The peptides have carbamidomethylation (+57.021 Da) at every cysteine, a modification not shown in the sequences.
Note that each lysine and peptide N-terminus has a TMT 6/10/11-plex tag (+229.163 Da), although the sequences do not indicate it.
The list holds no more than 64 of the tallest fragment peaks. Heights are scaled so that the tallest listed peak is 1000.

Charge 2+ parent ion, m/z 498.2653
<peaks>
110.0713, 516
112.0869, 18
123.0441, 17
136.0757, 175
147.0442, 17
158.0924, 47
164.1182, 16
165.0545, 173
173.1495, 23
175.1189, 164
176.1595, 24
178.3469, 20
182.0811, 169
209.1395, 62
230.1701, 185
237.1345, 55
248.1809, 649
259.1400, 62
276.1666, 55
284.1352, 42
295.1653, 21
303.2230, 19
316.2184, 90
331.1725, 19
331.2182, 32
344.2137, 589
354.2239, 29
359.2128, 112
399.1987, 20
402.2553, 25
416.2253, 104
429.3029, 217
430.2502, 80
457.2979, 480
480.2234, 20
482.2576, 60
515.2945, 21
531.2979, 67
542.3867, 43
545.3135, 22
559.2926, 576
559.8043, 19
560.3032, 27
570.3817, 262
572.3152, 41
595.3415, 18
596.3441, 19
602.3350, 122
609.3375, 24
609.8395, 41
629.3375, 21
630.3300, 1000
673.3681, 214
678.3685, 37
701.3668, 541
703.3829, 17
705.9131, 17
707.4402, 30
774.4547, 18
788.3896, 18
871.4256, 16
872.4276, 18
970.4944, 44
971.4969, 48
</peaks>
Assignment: EAEAAIY, 98%
Mods: only the fixed ones
Chemical formula: C42[13C]4H71N8[15N]O15
Calculated mass: 994.5174 Da
Mass error: -1.4 ppm
Matched intensity: 43%
Measured neutral mass: 994.516 Da
Termini: one end was not made by the enzyme
Stretches of unproven order: none
What each peak is: 136.0757 (Imm-Y), 182.0811 (y1+), 230.1701 (intact tag), 295.1653 (y2+), 331.2182 (a1+), 359.2128 (b1+), 402.2553 (a2+), 430.2502 (b2+), 531.2979 (a3+), 559.2926 (b3+), 602.3350 (a4+), 630.3300 (b4+), 673.3681 (a5+), 701.3668 (b5+)

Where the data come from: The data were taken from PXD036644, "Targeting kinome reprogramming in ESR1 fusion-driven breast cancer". The study covers Homo sapiens and Mus musculus. Experimental condition: material: patient-derived xenograft tumor; clinical group: ER-positive breast cancer; fraction: 04. Proteolytic enzyme: trypsin. Mass spectrometer: LTQ Orbitrap. Fragmentation method: HCD.